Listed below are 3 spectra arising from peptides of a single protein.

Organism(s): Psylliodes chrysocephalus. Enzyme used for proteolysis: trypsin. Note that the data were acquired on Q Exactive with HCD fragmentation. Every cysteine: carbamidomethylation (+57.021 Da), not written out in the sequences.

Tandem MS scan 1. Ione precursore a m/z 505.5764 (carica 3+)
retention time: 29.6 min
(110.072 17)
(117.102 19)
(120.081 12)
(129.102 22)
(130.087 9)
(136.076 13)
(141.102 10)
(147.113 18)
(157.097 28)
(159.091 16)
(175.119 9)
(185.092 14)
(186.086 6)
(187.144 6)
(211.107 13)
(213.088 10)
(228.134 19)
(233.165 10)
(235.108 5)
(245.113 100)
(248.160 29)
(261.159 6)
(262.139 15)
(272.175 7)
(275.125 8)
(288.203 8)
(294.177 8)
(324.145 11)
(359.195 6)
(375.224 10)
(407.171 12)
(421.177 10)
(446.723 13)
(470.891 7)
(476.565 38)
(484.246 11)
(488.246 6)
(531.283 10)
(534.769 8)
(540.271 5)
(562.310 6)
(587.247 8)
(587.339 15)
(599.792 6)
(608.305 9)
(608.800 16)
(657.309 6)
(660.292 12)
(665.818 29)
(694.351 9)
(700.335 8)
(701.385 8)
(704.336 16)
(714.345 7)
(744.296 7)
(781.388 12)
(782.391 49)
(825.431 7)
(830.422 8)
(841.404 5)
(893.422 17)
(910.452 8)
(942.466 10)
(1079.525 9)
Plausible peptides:
  SPDFTHENPLETK: 99%
Assignments: H immonium = 110.07, F immonium = 120.08, y1-18 = 129.10, y1-17 = 130.09, y1 = 147.11, a2 = 157.10, b2 = 185.09, y2 = 248.16, y5^2 = 294.18, y3-18 = 359.20, y12^3 = 476.57, y8^2 = 484.25, y9^2 = 534.77, y5 = 587.34, y10-17^2 = 599.79, y10^2 = 608.31, y11-17^2 = 657.31, y11^2 = 665.82, y6 = 701.39, y12^2 = 714.35, y7 = 830.42

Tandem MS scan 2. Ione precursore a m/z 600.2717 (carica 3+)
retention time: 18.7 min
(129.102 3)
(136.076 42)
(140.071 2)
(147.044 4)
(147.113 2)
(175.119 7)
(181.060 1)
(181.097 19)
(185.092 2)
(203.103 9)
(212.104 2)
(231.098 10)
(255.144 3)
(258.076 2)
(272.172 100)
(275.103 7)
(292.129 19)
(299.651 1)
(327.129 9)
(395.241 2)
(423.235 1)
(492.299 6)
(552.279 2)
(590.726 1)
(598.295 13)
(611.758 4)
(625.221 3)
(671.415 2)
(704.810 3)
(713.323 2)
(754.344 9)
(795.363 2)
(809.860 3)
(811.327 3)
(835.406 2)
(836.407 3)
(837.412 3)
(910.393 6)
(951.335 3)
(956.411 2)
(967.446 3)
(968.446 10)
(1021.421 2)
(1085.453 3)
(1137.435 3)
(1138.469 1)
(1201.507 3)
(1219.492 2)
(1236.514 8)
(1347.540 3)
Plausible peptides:
  YQVSVHENEDPNDPR: 99%
Assignments: Y immonium = 136.08, y1 = 175.12, PN internal = 212.10, y2-17 = 255.14, y2 = 272.17, b2-17 = 275.10, b2 = 292.13, y5^2 = 299.65, DPN internal = 327.13, VSVH internal = 423.24, y5 = 598.30, y10^2 = 611.76, y12^2 = 704.81, y6 = 713.32, y13^2 = 754.34, y14-17^2 = 809.86, y8 = 956.41, y9 = 1085.45, b10 = 1201.51

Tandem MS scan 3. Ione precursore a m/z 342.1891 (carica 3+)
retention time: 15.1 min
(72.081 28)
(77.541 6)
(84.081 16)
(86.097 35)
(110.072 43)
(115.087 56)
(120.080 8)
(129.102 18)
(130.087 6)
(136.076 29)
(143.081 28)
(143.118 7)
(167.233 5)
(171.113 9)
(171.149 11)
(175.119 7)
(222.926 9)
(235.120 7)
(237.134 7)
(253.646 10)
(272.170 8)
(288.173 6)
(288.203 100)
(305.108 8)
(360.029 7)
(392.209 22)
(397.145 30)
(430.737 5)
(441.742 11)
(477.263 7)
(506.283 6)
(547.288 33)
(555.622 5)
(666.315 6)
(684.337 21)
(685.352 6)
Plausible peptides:
  AAVVHGSDLR: 99%
Assignments: V immonium = 72.08, L/I immonium = 86.10, H immonium = 110.07, a2 = 115.09, b2 = 143.08, AV-28 internal = 143.12, AV internal = 171.11, y1 = 175.12, VH internal = 237.13, y2 = 288.20, y7^2 = 392.21, HGSD internal = 397.15, y8^2 = 441.74, y9^2 = 477.26, y5 = 547.29, y6 = 684.34

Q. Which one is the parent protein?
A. Sodium/potassium-transporting ATPase subunit alpha (PSYICH_LOCUS10938, A0A9P0GD64).

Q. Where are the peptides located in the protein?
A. SPDFTHENPLETK (248-260), YQVSVHENEDPNDPR (508-522), AAVVHGSDLR (682-691).

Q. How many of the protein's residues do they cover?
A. 4% of the protein: 38 of 1043 residues.